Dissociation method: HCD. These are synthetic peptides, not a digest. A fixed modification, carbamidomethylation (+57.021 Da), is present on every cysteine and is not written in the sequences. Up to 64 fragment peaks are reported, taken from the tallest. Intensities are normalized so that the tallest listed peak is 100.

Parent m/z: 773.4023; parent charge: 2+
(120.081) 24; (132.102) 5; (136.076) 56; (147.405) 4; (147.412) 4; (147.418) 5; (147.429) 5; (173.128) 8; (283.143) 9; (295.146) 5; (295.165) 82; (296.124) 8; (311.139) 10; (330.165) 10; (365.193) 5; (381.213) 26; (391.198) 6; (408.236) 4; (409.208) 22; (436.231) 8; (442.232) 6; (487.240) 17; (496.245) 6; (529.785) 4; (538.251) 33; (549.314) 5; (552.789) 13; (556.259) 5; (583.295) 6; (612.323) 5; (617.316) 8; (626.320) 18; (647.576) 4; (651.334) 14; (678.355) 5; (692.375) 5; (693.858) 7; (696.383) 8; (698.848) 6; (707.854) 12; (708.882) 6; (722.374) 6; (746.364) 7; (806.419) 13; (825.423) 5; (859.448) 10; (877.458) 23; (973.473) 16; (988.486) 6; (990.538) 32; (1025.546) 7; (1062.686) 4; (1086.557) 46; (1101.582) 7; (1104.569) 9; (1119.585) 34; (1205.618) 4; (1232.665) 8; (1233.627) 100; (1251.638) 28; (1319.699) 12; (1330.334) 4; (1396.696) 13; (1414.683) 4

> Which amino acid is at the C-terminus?
Leucine or isoleucine [L/I].

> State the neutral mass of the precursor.
(m/z − 1.00728) × 2 = 1544.790 Da.

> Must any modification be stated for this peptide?
Negative.

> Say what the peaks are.
132.10: y1 +L; 295.17: y2 +Y; 442.23: y3 +F; 692.38: y5 +HL; 806.42: y6 +N; 877.46: y7 +A; 990.54: y8 +L; 1119.59: y9 +E; 1232.67: y10 +L; 1319.70: y11 +S; 708.88: y12^2+ +P; 556.26: b5; 496.25: b9^2+; 1104.57: b10 +L; 552.79: b10^2+; 1251.64: b11 +F; 626.32: b11^2+; 707.85: b12^2+ +Y; 1101.58: y9-H2O; 296.12: b3-H2O; 409.21: b4-H2O; 538.25: b5-H2O; 651.33: b6-H2O; 722.37: b7-H2O; 973.47: b9-H2O; 487.24: b9-H2O^2+; 1086.56: b10-H2O; 1233.63: b11-H2O; 617.32: b11-H2O^2+; 1396.70: b12-H2O; 698.85: b12-H2O^2+; 283.14: internal FY-CO; 311.14: internal FY; 330.17: internal SLE; 365.19: internal NHL; 436.23: internal LANH; 120.08: imm F; 136.08: imm Y

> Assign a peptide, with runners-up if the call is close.
EPSLELANHLFYL
Posterior probability: 99%

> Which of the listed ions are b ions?
b5, b9, b10, b11 and b12.